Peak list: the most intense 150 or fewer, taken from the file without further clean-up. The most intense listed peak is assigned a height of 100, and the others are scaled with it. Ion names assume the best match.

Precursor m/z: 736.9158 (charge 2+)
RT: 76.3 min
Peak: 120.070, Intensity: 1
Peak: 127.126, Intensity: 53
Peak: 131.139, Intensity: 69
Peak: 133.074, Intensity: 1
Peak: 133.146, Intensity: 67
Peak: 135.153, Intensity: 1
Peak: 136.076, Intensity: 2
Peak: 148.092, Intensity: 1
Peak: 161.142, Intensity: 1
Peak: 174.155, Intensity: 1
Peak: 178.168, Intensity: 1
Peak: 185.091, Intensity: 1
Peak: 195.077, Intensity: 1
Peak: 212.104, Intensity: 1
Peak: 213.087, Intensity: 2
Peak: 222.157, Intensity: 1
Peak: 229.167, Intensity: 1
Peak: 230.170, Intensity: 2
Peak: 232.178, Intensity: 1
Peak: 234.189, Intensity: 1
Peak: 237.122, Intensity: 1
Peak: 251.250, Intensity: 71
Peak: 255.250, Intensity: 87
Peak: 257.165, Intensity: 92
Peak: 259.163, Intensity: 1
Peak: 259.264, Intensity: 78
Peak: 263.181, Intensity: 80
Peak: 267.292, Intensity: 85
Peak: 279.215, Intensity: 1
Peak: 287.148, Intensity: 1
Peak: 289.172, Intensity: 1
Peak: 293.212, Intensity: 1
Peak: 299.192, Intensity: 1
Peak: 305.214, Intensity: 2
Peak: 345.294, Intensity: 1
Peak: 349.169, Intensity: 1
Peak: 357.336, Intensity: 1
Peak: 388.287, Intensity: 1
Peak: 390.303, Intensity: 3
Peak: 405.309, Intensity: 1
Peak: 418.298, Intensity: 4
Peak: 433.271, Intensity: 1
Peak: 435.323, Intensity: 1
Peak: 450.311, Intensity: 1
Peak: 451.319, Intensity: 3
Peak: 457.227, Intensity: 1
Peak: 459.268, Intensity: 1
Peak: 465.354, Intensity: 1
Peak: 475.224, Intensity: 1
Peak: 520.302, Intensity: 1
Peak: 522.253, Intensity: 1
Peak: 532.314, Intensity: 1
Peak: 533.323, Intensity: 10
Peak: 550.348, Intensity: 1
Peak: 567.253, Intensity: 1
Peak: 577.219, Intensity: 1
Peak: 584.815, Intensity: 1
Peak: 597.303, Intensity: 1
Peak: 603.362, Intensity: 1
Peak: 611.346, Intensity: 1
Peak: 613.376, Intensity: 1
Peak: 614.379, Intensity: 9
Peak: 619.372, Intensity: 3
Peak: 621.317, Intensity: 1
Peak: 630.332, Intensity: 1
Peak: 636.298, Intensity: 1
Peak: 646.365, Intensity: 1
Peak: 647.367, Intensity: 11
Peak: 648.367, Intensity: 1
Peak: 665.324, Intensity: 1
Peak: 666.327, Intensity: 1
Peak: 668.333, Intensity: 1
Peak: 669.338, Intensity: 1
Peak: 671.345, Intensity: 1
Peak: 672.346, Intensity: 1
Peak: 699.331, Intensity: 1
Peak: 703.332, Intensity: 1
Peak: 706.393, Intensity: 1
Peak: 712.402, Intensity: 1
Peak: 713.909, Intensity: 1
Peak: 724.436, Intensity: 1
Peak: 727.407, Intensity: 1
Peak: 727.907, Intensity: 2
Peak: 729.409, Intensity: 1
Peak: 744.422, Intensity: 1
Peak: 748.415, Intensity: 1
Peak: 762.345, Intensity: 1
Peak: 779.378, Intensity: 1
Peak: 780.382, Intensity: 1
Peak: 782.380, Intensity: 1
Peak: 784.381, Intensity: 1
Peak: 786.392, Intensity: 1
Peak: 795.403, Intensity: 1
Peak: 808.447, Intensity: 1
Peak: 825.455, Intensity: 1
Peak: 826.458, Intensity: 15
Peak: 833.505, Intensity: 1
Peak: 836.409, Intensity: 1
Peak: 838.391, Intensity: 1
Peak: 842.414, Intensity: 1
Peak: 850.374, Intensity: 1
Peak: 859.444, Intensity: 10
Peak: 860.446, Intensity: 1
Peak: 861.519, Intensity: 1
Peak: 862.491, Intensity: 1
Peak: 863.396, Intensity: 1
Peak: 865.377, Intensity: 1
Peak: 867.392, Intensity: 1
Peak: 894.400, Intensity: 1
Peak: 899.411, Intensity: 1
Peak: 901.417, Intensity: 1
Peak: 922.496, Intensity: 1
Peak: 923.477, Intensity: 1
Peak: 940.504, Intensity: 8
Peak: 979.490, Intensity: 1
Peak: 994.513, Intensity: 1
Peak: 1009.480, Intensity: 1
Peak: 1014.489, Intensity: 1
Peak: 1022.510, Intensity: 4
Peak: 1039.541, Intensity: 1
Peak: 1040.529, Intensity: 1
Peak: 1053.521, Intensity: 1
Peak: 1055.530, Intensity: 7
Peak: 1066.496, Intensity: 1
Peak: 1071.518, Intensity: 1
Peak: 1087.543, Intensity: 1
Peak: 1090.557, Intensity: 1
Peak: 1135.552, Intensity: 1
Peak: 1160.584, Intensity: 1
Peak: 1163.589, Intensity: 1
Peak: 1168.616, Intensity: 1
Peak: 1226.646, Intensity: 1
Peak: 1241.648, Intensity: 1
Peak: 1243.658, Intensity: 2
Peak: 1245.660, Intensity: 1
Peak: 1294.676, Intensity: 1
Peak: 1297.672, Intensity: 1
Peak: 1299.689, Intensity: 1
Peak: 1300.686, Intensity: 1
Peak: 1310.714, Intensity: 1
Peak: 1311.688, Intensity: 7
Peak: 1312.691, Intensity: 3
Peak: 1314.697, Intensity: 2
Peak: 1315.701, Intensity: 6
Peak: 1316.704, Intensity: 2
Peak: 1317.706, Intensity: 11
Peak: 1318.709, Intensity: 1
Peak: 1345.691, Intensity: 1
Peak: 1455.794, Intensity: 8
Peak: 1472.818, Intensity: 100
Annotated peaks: 127.126 tag reporter, 131.139 tag reporter, 133.146 tag reporter, 135.153 tag reporter, 136.076 immonium Y, 305.214 whole tag, 390.303 a1, 418.298 b1, 451.319 y1, 533.323 b2, 614.379 y2, 619.372 a3, 647.367 b3, 648.367 b3 M+1, 727.907 prec-H2O^2, 729.409 y3, 744.422 b4, 808.447 y4-H2O, 826.458 y4, 842.414 b5-NH3, 859.444 b5, 860.446 b5 M+1, 922.496 y5-H2O, 923.477 y5-NH3, 940.504 y5, 994.513 a6, 1022.510 b6, 1055.530 y6, 1472.818 prec
Call: [TMTpro]-IDNPDYK[TMTpro]
Match confidence: highly likely
Alternatives: none
Modifications: a TMTpro tag on the N-terminus and a TMTpro tag on K7; Calculated mass: 1471.8168 Da; Error: +0.2 ppm; Bonds covered: 6 of 6; Peptide ends: one end was not made by the enzyme; Residues whose order the peaks leave open: none

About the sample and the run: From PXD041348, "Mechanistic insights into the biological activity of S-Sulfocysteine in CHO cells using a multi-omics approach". In terms of species, the sample is from Cricetulus griseus. Conditions of this sample: run type: fraction series; strain: CHO-K1 GS; material: cells; extract: tryptic peptides, high pH reversed-phase fraction; fraction: fraction 2. The sample was digested using trypsin. Data were collected on timsTOF Pro.